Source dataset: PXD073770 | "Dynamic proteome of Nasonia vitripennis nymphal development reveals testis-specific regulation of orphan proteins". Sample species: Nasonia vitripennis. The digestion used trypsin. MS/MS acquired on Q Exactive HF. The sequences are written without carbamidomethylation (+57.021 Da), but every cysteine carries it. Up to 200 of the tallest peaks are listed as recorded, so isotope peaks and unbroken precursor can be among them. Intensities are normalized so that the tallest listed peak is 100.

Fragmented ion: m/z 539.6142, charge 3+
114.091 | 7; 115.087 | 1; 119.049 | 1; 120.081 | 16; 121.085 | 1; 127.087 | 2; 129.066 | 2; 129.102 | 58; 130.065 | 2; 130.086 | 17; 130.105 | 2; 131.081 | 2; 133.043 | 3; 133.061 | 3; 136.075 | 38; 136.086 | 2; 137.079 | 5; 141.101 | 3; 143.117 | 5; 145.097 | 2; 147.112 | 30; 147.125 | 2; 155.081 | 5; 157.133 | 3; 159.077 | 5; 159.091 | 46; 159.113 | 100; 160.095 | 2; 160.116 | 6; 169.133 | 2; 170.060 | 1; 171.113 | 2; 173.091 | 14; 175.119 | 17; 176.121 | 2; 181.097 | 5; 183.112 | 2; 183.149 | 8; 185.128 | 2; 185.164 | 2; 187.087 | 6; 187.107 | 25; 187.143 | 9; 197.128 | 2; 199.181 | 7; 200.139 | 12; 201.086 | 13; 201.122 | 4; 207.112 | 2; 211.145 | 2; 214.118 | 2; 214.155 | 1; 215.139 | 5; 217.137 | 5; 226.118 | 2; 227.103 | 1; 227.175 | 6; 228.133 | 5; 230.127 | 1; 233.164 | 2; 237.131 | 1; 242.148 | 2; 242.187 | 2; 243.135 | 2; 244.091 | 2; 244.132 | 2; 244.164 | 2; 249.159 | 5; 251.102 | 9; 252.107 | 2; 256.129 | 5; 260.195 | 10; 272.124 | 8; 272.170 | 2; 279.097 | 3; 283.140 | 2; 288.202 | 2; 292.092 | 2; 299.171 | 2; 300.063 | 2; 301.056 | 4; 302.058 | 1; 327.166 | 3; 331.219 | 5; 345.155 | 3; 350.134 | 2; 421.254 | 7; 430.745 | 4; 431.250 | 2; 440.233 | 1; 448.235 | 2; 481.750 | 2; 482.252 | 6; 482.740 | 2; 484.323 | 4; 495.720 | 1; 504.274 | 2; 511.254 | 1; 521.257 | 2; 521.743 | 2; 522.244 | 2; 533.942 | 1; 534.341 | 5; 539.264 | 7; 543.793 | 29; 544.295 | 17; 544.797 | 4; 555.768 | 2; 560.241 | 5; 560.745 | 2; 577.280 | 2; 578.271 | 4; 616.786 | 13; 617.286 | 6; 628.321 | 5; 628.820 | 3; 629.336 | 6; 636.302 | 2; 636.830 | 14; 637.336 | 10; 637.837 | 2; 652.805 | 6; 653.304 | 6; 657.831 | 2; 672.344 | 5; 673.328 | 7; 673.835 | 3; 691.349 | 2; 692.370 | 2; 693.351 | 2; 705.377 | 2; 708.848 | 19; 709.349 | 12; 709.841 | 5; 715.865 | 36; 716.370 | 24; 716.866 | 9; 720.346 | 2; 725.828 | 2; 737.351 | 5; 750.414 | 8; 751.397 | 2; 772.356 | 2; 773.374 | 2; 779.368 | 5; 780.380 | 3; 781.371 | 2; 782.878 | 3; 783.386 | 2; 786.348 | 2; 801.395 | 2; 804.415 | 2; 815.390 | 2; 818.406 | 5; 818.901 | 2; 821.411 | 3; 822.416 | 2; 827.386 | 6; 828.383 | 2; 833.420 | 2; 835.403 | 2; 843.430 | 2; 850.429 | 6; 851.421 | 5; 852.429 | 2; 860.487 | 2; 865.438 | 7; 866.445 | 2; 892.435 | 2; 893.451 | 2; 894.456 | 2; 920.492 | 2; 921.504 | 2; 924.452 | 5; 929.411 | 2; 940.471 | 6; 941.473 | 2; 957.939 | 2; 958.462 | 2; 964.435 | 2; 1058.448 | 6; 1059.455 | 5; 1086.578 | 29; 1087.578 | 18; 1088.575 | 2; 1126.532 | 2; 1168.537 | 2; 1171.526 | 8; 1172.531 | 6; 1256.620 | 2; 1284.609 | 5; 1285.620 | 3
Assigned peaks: 129.102 is y1-H2O; 130.086 is y1-NH3; 130.105 is y1-H2O isotope; 131.081 is int. SA-CO; 147.112 is y1; 159.077 is int. SA; 159.091 is immonium W; 159.113 is a2; 160.095 is immonium W isotope; 160.116 is a2 isotope; 187.107 is b2; 187.143 is y3++; 199.181 is int. II-CO; 215.139 is int. EI-CO; 227.103 is int. PE; 227.175 is int. II; 242.187 is y2-H2O; 243.135 is int. EI; 256.129 is b3-H2O; 260.195 is y2; 327.166 is b4-H2O; 345.155 is int. SAW; 430.745 is y7++; 431.250 is y7++ isotope; 533.942 is precursor-NH3+++; 543.793 is y9++; 544.295 is y9++ isotope; 544.797 is y9++ 2nd isotope; 628.321 is y10-NH3++; 628.820 is y10-NH3++ isotope; 636.830 is y10++; 637.336 is y10++ isotope; 637.837 is y10++ 2nd isotope; 672.344 is y11++; 715.865 is y12++; 716.370 is y12++ isotope; 716.866 is y12++ 2nd isotope; 860.487 is y7; 1086.578 is y9; 1087.578 is y9 isotope; 1088.575 is y9 2nd isotope
Suggested sequence: SVSAWPESRDEIIK
P(correct): 99%
Elemental formula: C71H113N19O24; Monoisotopic mass: 1615.8206 Da; Bonds covered: 8 of 13; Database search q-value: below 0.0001; Source protein: Peptidase M20 dimerisation domain-containing protein (A0A7M7HCK2); Protein's organism: Nasonia vitripennis